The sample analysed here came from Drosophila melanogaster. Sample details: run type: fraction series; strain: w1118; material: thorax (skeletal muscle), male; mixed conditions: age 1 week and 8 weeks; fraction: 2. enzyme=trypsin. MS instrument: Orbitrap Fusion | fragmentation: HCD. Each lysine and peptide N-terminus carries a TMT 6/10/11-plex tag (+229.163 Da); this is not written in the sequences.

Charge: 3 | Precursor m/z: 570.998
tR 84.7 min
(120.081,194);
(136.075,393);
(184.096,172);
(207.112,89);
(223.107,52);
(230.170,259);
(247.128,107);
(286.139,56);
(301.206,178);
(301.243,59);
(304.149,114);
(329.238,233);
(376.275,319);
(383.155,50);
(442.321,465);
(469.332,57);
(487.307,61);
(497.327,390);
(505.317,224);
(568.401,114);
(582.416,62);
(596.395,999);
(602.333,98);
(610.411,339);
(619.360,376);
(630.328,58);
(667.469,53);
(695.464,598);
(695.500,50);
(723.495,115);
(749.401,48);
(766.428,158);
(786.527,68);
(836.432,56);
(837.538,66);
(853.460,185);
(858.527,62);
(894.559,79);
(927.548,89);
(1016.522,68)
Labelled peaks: 376.275 (y1), 505.317 (y2), 619.360 (y3), 766.428 (y4), 853.460 (y5), 1016.522 (y6), 301.206 (b1), 497.327 (b3), 596.395 (b4), 695.464 (b5), 858.527 (b6), 487.307 (y2-H2O), 602.333 (y3-NH3), 749.401 (y4-NH3), 836.432 (y5-NH3), 927.548 (b7-H2O), 469.332 (a3), 568.401 (a4), 667.469 (a5), 120.081 (F immonium), 136.075 (Y immonium), 230.170 (cleaved tag)
Suggested sequence: APVVVYSFNEK
Confidence: 0.99
Modified residues: only the fixed ones; Cleavages seen: 9 of 10; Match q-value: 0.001